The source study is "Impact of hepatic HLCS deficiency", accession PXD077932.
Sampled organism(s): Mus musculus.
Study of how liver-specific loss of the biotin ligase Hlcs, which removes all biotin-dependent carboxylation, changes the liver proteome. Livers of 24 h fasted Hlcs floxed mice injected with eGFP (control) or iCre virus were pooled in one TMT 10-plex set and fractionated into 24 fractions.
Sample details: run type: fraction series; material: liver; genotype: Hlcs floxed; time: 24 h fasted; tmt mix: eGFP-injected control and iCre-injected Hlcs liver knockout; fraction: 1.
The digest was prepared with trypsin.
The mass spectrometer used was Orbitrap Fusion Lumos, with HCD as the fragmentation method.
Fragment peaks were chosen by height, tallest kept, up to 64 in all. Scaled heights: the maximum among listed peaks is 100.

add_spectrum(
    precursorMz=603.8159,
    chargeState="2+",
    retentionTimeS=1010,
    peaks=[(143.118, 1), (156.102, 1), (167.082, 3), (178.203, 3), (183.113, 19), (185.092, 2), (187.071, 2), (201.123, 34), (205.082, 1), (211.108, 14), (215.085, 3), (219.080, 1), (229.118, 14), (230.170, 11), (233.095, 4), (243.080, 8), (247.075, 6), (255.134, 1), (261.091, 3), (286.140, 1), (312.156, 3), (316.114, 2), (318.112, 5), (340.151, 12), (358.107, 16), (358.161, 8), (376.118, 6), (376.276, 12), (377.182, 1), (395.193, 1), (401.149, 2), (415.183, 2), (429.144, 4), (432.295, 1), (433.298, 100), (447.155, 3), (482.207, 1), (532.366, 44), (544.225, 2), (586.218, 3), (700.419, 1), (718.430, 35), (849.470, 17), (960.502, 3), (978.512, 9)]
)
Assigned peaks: y1 at 376.276 | y2 at 433.298 | y3 at 532.366 | y5 at 718.430 | y6 at 849.470 | y7 at 978.512 | b2 at 229.118 | b3 at 358.161 | y5-H2O at 700.419 | y7-H2O at 960.502 | b2-H2O at 211.108 | b3-H2O at 340.151 | b5-H2O at 586.218 | a2 at 201.123 | internal DA at 187.071 | internal MD-CO at 219.080 | internal EM-CO at 233.095 | internal EM-H2O at 243.080 | internal MD at 247.075 | internal EM at 261.091 | internal DAV at 286.140 | internal MDA at 318.112 | internal EMD-H2O at 358.107 | internal EMD at 376.118 | internal EMDA at 447.155 | tag ion at 230.170
Candidate peptides:
1) EVEMDAVGK[TMT6plex] | secure
Chemical formula: C48[13C]4H88N11[15N]O18S | Theoretical neutral mass: 1205.6165 Da | Precursor error: +0.6 ppm | Share of listed intensity explained: 87% | Backbone bonds with an ion: 6 of 8 | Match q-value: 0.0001